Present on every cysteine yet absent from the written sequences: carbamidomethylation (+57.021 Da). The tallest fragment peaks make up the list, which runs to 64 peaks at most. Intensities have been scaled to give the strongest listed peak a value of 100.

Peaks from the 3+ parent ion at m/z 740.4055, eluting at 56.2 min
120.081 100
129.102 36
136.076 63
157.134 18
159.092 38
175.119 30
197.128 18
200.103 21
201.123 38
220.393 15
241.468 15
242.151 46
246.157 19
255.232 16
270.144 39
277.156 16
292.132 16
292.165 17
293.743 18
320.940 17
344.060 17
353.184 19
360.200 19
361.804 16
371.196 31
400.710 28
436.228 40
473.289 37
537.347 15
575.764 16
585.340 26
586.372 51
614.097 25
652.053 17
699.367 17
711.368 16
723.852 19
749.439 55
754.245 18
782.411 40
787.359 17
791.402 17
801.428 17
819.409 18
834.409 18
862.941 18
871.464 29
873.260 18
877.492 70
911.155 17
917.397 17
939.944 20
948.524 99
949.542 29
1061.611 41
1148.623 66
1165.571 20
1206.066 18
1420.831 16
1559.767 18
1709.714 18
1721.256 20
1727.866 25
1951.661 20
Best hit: [+42.0106]-QVTITGSAASISLAQYLINAR
Probability correct: 99%
Precursor mass error: -0.5 ppm; Bond coverage: 13 of 20; Organism: Homo sapiens
Fragment ions:
m/z 948.524: y8
m/z 877.492: y7
m/z 1148.623: y10
m/z 136.076: imm Y
m/z 749.439: y6
m/z 586.372: y5
m/z 242.151: a2
m/z 1061.611: y9
m/z 782.411: b8-H2O
m/z 270.144: b2
m/z 201.123: int(VT)
m/z 473.289: y4
m/z 371.196: b3
m/z 175.119: y1
m/z 871.464: b9
m/z 200.103: int(AQ)
m/z 360.200: y3
m/z 353.184: b3-H2O
m/z 246.157: y2
m/z 711.368: b7-H2O
m/z 277.156: int(YL)
m/z 292.132: int(QY)

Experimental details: Sample species: Homo sapiens. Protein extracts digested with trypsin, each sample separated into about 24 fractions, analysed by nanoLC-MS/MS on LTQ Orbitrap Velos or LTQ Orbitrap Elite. Proteins were subjected to digestion with trypsin. Fragmentation used: HCD.